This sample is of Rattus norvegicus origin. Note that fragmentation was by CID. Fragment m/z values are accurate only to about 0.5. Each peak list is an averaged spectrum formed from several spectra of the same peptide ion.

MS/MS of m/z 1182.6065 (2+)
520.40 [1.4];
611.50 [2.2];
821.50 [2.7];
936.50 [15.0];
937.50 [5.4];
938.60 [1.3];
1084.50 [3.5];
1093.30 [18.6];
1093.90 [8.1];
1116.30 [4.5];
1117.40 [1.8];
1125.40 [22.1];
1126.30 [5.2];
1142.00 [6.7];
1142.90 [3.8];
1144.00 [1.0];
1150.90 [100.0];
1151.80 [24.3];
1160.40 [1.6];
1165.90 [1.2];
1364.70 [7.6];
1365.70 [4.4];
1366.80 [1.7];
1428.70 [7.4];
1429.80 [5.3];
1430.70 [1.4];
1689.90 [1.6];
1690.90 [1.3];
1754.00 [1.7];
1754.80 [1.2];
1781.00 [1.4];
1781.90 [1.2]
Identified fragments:
* 611.50 = b5
* 821.50 = b7
* 936.50 = b8
* 937.50 = b8 M+1
* 1116.30 = y18-H2O^2
* 1125.40 = y18^2
* 1366.80 = b12
* 1428.70 = y11
* 1429.80 = y11 M+1
* 1781.00 = b15
* 1781.90 = b15 M+1
Peptide: DRPIEPLDLAVFWVEYVM[Oxidation]R
Probability: 90%
Other possibilities: none in contention
Molecular formula: C110H166N26O30S; Monoisotopic mass: 2363.1984 Da; Intensity explained: 26%; Backbone bonds with an ion: 6 of 18; Order not shown by the fragments: R2-E5, P6-L7, L9-F12, W13-E15, Y16-R19